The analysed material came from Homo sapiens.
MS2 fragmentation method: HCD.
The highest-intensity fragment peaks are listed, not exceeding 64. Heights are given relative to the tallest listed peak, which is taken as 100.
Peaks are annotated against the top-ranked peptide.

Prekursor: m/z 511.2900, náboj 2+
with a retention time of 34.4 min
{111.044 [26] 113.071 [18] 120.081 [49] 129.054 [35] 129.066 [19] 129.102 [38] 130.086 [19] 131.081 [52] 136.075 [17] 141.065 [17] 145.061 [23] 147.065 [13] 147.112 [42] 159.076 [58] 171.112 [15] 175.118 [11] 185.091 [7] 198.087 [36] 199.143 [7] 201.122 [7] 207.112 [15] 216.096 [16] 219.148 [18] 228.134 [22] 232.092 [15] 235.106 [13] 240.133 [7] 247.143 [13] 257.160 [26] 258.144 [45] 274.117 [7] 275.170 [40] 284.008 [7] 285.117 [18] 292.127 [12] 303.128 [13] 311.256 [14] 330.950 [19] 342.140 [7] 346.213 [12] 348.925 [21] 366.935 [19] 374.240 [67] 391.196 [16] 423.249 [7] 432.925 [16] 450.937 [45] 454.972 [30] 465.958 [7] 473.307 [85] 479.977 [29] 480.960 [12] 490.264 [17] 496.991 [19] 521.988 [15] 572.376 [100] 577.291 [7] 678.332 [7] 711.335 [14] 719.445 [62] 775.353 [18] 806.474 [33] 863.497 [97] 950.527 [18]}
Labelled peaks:
| m/z | ion |
|---|---|
| 572.376 | y_5 |
| 863.497 | y_8 |
| 473.307 | y_4 |
| 374.240 | y_3 |
| 719.445 | y_6 |
| 159.076 | b_2 |
| 131.081 | a_2 |
| 120.081 | imm F |
| 258.144 | y_2-NH3 |
| 147.112 | y_1 |
| 275.170 | y_2 |
| 129.102 | y_1-H2O |
| 198.087 | b_3-H2O |
| 806.474 | y_7 |
| 257.160 | y_2-H2O |
| 145.061 | int(SG) |
| 228.134 | int(VQ) |
| 130.086 | y_1-NH3 |
| 219.148 | int(FV-CO) |
| 285.117 | b_4-H2O |
| 950.527 | y_9 |
| 141.065 | b_2-H2O |
| 391.196 | int(GSFV) |
| 216.096 | b_3 |
| 232.092 | int(SGS) |
| 207.112 | int(SF-CO) |
| 303.128 | b_4 |
| 247.143 | int(FV) |
| 235.106 | int(SF) |
| 292.127 | int(GSF) |
| 346.213 | int(FVV) |
| 199.143 | int(VV) |
| 274.117 | int(GSF-H2O) |
| 423.249 | y_8-H2O++ |
Candidate peptides:
1. ASGSFVVVQK, probability 0.90
Modified residues: none | Bond coverage: 9 of 9 | Source protein: Heterochromatin protein 1-binding protein 3 (HP1BP3, Q5SSJ5) | Protein positions: 224-233 | Protein's organism: Homo sapiens | Neutral mass: 1020.565 Da